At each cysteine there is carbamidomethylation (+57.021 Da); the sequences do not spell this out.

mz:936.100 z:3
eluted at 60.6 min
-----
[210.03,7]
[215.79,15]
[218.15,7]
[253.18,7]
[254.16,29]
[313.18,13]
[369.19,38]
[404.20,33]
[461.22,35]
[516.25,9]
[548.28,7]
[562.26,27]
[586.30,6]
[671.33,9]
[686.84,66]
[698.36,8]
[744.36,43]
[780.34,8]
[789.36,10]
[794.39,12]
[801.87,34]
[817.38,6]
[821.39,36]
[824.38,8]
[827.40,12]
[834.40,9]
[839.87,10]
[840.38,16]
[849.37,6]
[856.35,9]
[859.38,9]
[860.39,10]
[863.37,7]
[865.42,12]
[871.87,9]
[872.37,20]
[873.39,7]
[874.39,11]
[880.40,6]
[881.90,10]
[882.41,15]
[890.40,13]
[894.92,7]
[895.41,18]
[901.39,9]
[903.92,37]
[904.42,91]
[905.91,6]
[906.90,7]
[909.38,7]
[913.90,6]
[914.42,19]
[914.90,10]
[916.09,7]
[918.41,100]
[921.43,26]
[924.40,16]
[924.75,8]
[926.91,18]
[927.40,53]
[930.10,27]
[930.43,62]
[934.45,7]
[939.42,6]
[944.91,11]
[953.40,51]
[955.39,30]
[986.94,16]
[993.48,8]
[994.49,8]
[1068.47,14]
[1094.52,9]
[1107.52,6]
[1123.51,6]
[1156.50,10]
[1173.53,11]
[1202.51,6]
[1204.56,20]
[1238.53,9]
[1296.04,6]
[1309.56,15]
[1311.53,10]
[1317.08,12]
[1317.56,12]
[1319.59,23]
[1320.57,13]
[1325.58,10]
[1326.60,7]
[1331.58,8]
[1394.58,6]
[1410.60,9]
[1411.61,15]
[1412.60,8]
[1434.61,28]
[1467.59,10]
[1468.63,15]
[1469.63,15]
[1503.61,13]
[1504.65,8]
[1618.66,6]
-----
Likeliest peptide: ATGDVARYPTGDDDNFTQAGEFFRR
Estimated confidence: 90%
Chemical formula: C121H176N36O42 | Monoisotopic mass: 2805.2743 Da | Source protein: Catalase (CAT, D7G1K9) | Position in protein: 424-448 | Organism: Ectocarpus siliculosus | Neutral mass: 2805.278 Da | Residues whose order the peaks leave open: A1-R7, P9-G11, N15-E21
Annotated peaks:
ion	m/z
y11++	686.84
parent-NH3+++	930.43
y12++	744.36
y5-NH3++	369.19
y13++	801.87
b14	1434.61
parent-H2O+++	930.10
b13	1319.59
b12	1204.56
b9-NH3	914.42
y17++	986.94
y18++	1068.47
y4++	313.18
y6-NH3	794.39
y7-NH3	865.42
y20-NH3++	1173.53
b22-NH3++	1156.50
b23++	1238.53
y9-NH3	1094.52
b7	671.33
b8	834.40
y14++	859.38
y8-NH3 iso1	994.49
y8-NH3	993.48
b8-NH3	817.38

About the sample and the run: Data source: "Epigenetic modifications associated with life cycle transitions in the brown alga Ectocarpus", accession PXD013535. The sample was prepared from Ectocarpus siliculosus. Sample conditions: strain: Ec32; material: histones from isolated nuclei; extract: acid-extracted histones, SDS-PAGE gel band, protease digest. The proteins underwent trypsin digestion. Run on Q Exactive HF-X, fragmented with HCD.